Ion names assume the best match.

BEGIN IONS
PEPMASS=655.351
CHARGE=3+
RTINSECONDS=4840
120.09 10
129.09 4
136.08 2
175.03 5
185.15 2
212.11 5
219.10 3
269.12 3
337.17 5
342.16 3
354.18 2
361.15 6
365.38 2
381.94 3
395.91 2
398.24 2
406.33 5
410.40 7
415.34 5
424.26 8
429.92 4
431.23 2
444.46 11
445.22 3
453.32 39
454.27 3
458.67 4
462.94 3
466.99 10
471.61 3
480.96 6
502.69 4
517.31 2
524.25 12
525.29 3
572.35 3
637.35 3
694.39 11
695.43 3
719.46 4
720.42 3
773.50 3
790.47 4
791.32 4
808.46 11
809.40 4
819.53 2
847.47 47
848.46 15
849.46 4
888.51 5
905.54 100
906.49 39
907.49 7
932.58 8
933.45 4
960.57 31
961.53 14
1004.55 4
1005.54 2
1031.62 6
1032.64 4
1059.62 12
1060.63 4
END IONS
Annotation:
361.15: y3
524.25: y4
637.35: y5
694.39: y6
808.46: y7
905.54: y8
1004.55: y9
572.35: b6
719.46: b7
790.47: b8
424.26: b9^2
960.57: b10
480.96: b10^2
1059.62: b11
453.32: b5-H2O or y8^2
847.47: b9 or y16^2
120.09: imm(F)
525.29: y4+i
695.43: y6+i
809.40: y7+i
906.49: y8+i
961.53: b10+i
1005.54: y9+i
1060.63: b11+i
Candidates:
1. GRGVTTFAGLVPNGLYGER (near certain)
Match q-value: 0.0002
Measured neutral mass: 1963.031 Da

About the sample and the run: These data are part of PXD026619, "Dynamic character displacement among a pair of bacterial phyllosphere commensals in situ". Species listed for the study: Rhizobium sp. Leaf68 and Sphingomonas sp. Leaf257. The sample was digested using trypsin. MS/MS on Orbitrap Fusion, fragmentation by HCD. Fragment tolerance: 0.5 m/z.